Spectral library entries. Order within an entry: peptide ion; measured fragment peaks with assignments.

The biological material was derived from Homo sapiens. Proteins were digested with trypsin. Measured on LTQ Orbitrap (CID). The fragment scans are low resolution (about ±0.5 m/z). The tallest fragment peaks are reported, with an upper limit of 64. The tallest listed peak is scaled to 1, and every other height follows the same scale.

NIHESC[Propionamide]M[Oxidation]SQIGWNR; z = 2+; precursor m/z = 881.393
289.2 0.037 [y2]
347.2 0.062 [b3-H2O]
365.2 0.035 [b3]
475.4 0.047 [y3]
494.3 0.082 [b4]
532.4 0.354 [y4]
533.4 0.038 [y4 isotope]
581.4 0.039 [b5]
645.4 0.178 [y5]
646.6 0.022 [y5 isotope]
726.9 0.022
736.1 0.269
737.3 0.023 [b6-H2O]
750.2 0.035
755.4 0.029 [b6]
759.2 0.177
768.1 1.000 [y12++]
773.5 0.048 [y6]
797.7 0.034
820.5 0.023
823.6 0.021
824.6 0.075 [y13++]
829.1 0.025
829.7 0.083
832.3 0.077
840.8 0.298
841.6 0.068
849.6 0.864
855.4 0.079
860.5 0.127 [y7]
864.0 0.379
864.6 0.233
873.2 0.022
943.6 0.027
1007.5 0.054 [y8]
1099.5 0.045 [b9-H2O]
1100.5 0.022
1117.4 0.135 [b9]
1118.6 0.027 [b9 isotope]
1166.5 0.067
1181.0 0.031
1181.7 0.096 [y9]
1182.5 0.028 [y9 isotope]
1204.6 0.093
1205.6 0.030
1212.7 0.024 [b10-H2O]
1213.6 0.062 [b10-NH3]
1230.6 0.263 [b10]
1231.6 0.059 [b10 isotope]
1251.7 0.021
1268.6 0.354 [y10]
1269.6 0.102 [y10 isotope]
1287.6 0.051 [b11]
1333.6 0.055
1334.7 0.023
1379.5 0.033
1380.6 0.024
1397.6 0.230 [y11]
1398.6 0.066 [y11 isotope]
1456.7 0.024 [b12-NH3]
1473.7 0.098 [b12]
1474.7 0.030 [b12 isotope]
1534.7 0.051 [y12]
1587.7 0.043 [b13]
ID confidence: fairly high, 90%

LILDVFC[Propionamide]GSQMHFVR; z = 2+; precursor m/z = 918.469
421.4 0.349 [y3]
475.1 0.137
548.3 0.171
558.4 0.475 [y4]
559.7 0.188
620.1 0.153
645.3 0.115
689.4 0.310 [y5]
691.9 0.550
747.7 0.129
748.8 0.391 [y12++]
789.2 0.126
795.7 0.132
802.6 0.241
803.8 0.112
805.4 0.494 [y13++]
806.2 0.590
814.5 0.194
817.7 0.285 [y6]
818.7 0.134 [y6 isotope]
825.7 0.118
856.8 0.178
860.3 0.124
870.5 0.173
871.4 0.175
872.6 0.171
873.5 0.156
878.0 0.130
886.0 0.184
888.1 0.122
891.3 0.185
896.4 0.379
898.0 0.456
900.1 0.551
900.9 0.445
901.7 0.123
903.0 0.204
907.2 0.277
910.1 0.297
928.6 0.297
961.5 0.655 [y8]
962.6 0.354 [y8 isotope]
970.8 0.174
988.2 0.129
1102.6 0.177
1104.8 0.170
1118.6 0.178 [y9-NH3]
1120.7 0.161
1123.8 0.120
1128.9 0.142
1135.3 0.749 [y9]
1136.0 0.517
1136.7 0.361
1278.6 0.238 [b11]
1282.8 1.000 [y10]
1283.7 0.706 [y10 isotope]
1397.9 0.122
1415.2 0.291
1416.9 0.134
1497.5 0.125
1563.1 0.218
1660.9 0.113
1662.1 0.370 [b14]
1663.1 0.225 [b14 isotope]
ID confidence: fairly high, 90%